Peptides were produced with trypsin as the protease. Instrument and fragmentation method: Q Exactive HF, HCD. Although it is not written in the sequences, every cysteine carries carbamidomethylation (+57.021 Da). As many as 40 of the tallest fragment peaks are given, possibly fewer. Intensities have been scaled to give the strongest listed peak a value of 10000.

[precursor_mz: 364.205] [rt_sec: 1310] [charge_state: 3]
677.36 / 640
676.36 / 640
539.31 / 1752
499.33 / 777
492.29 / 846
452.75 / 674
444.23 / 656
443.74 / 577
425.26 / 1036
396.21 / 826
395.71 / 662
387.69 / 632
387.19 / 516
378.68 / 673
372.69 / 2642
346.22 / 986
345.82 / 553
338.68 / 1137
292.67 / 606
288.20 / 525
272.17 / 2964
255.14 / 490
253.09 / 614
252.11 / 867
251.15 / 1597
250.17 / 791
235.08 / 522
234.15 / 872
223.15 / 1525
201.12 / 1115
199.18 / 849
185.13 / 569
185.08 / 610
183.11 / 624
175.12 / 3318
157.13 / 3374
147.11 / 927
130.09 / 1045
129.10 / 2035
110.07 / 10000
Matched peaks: {"110.07": "immonium H", "129.10": "y1-H2O", "130.09": "y1-NH3", "147.11": "y1", "223.15": "a2", "234.15": "y2", "251.15": "b2", "346.22": "b3-H2O", "372.69": "b6++", "492.29": "b4"}
Best hit: HLLQHDLSK
Conf.: confident
Elemental formula: C48H79N15O14 | Monoisotopic mass: 1089.5931 Da | Cleavages seen: 5 of 8 | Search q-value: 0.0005 | Observed mass: 1089.593 Da | Order not shown by the fragments: H1-L2, L3-Q4, H5-D6